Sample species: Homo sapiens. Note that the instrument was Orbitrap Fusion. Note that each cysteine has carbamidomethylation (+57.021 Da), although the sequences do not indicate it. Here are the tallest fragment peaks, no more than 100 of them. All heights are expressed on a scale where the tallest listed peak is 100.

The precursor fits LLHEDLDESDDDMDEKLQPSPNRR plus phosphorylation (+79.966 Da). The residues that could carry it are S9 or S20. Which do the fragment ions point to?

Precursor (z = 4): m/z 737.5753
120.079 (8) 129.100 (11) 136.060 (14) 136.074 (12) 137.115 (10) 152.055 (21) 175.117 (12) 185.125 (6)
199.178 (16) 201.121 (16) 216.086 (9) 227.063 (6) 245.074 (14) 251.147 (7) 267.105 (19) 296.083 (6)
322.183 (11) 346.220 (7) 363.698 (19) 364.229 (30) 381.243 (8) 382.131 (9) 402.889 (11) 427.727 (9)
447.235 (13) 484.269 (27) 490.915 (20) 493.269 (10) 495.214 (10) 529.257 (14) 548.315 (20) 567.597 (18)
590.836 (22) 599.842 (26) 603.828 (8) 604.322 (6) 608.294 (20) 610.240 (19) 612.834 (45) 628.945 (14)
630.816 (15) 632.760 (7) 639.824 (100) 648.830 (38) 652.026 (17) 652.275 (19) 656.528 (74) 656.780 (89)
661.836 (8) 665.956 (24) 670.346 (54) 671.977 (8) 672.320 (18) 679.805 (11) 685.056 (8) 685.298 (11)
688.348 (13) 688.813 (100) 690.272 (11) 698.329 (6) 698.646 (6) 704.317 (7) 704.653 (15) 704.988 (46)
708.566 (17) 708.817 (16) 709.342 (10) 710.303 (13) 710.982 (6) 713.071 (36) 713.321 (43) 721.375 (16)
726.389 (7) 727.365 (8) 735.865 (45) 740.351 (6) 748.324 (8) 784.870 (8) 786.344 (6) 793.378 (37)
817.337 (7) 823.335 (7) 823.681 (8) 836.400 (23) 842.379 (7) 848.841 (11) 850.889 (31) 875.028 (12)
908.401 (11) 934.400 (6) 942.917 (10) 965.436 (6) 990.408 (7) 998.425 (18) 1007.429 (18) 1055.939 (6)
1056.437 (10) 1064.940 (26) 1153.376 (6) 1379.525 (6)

The modification must be on S9, not on S20, to fit y10^2 at 612.834, y11^2 at 670.346 and y12^2 at 735.865. It is on S9, making the peptide LLHEDLDES[+79.9663]DDDMDEKLQPSPNRR.

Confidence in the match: 0.99
Labelled peaks: 175.117 y1; 199.178 a2; 346.220 b3-H2O; 363.698 y6^2; 364.229 b3; 382.131 HED internal; 427.727 y7^2; 447.235 y11^3; 484.269 y8^2; 490.915 y12^3; 493.269 b4; 495.214 LHED internal; 529.257 y13^3; 548.315 y9^2; 567.597 y14^3; 603.828 y10-H2O^2; 604.322 y10-NH3^2; 608.294 b5; 612.834 y10^2; 632.760 b11-H3PO4^2; 661.836 y11-NH3^2; 670.346 y11^2; 690.272 b12-H3PO4^2; 713.071 precursor-H3PO4^4; 713.321 precursor-H3PO4^4+i; 721.375 b6; 726.389 y6; 735.865 y12^2; 784.870 y13-NH3^2; 793.378 y13^2; 836.400 b7; 842.379 y14-NH3^2; 850.889 y14^2; 908.401 y15^2; 942.917 y16-H3PO4^2; 965.436 b8; 998.425 b17-H3PO4^2; 1007.429 y17-H3PO4^2; 1064.940 y18-H3PO4^2; 1379.525 b12-H3PO4